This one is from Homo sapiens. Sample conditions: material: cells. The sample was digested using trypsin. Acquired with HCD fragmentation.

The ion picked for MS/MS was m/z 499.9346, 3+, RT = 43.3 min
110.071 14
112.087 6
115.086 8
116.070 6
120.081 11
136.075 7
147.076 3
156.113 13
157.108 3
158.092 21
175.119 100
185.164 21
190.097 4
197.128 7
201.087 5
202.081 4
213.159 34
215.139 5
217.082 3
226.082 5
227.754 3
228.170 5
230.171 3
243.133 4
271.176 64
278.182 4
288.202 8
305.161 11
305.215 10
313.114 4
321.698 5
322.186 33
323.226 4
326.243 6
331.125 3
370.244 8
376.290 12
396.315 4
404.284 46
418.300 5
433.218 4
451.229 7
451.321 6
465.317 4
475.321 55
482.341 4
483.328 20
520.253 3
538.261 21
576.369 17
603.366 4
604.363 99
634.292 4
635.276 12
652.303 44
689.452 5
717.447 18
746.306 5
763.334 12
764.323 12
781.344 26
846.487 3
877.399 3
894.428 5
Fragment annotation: y_1 +R 175.119, y_2 +F 322.186, y_3 +E 451.229, y_4 +S 538.261, y_5 +N 652.303, y_6 +E 781.344, y_7 +L 894.428, b_1 +(tmtpro)-V 404.284, b_2 +A 475.321, b_3 +E 604.363, b_4 +L 717.447, b_5 +E 846.487, y_1-H2O 157.108, y_1-NH3 158.092, y_2-NH3 305.161, y_3-H2O 433.218, y_4-H2O 520.253, y_5-H2O 634.292, y_5-NH3 635.276, y_6-H2O 763.334, y_6-NH3 764.323, y_7-NH3 877.399, a_1 376.290, a_3 576.369, a_4 689.452, int AE 201.087, int NS 202.081, int EL-CO 215.139, int SE 217.082, int EL 243.133, int ENS-H2O 313.114, int ENS 331.125, imm R-NH3 112.087, imm F 120.081, whole tag 305.215
Peptide matches:
1) (tmtpro)-VAELENSEFR | 99%
PTMs: a TMTpro tag on the N-terminus
Formula: C59[13C]7H105N15[15N]2O22
Monoisotopic mass: 1496.7796 Da
Precursor error: +1.6 ppm
Explained intensity: 69%
Bond coverage: 9 of 9
Protein match: Lymphocyte function-associated antigen 3 (CD58, P19256)
Organism: Homo sapiens
Order not fixed by the main ion series: none